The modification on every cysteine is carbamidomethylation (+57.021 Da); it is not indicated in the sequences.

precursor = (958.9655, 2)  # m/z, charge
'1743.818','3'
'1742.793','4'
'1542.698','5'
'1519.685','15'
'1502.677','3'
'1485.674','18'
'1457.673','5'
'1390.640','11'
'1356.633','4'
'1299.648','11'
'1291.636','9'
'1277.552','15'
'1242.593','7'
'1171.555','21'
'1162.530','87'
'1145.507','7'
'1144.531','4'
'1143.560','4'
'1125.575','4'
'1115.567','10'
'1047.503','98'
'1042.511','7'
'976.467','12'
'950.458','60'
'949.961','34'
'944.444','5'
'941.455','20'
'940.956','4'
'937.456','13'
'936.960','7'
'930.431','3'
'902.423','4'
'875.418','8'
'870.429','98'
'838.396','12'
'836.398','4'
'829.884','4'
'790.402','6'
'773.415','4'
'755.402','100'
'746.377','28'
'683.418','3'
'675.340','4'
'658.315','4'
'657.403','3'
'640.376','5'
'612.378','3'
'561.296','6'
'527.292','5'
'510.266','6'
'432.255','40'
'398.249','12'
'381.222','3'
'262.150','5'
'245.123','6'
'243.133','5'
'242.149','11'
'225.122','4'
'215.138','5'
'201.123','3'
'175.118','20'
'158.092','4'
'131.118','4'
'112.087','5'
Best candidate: LQRELDDATEANEGLSR - 99%
Formula: C77H129N25O32; Theoretical neutral mass: 1915.9235 Da; Precursor error: -3.7 ppm; Matched intensity: 87%; Source protein: Myosin-10 (MYH10, P35580); Position in protein: 1903-1919; Protein's organism: Homo sapiens; Precursor neutral mass: 1915.916 Da; Residues whose order the peaks leave open: none
Labelled peaks: 755.402 (b(6)), 870.429 (b(7)), 1047.503 (y(10)), 1162.530 (y(11)), 950.458 (precursor-NH3++), 432.255 (y(4)), 949.961 (precursor-H2O++), 746.377 (y(7)), 1171.555 (b(10)), 175.118 (y(1)), 1485.674 (b(13)), 1277.552 (y(12)), 1519.685 (y(14)), 976.467 (y(9)), 398.249 (b(3)), 838.396 (y(15)++), 1390.640 (y(13)), 242.149 (b(2)), 875.418 (y(8)), 1242.593 (b(11)), 1145.507 (y(11)-NH3), 1042.511 (b(9)), 561.296 (y(5)), 245.123 (y(2)-NH3), 510.266 (b(4)-NH3), 527.292 (b(4)), 1457.673 (a(13)), 215.138 (int EL-CO), 112.087 (immonium R-NH3), 640.376 (b(5)), 262.150 (y(2)), 1542.698 (b(14)), 243.133 (int EL), 1356.633 (b(12)), 658.315 (y(6)-NH3), 675.340 (y(6)), 1143.560 (a(10)), 829.884 (y(15)-NH3++), 902.423 (y(16)++), 225.122 (b(2)-NH3), 158.092 (y(1)-NH3), 612.378 (a(5)), 201.123 (int LS), 381.222 (b(3)-NH3)

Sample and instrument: The biological source of the sample is Homo sapiens. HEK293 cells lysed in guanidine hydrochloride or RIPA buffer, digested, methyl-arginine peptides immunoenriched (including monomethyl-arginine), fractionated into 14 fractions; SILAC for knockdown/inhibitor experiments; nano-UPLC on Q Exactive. Enzymatic digestion was performed using trypsin. Acquired with HCD fragmentation.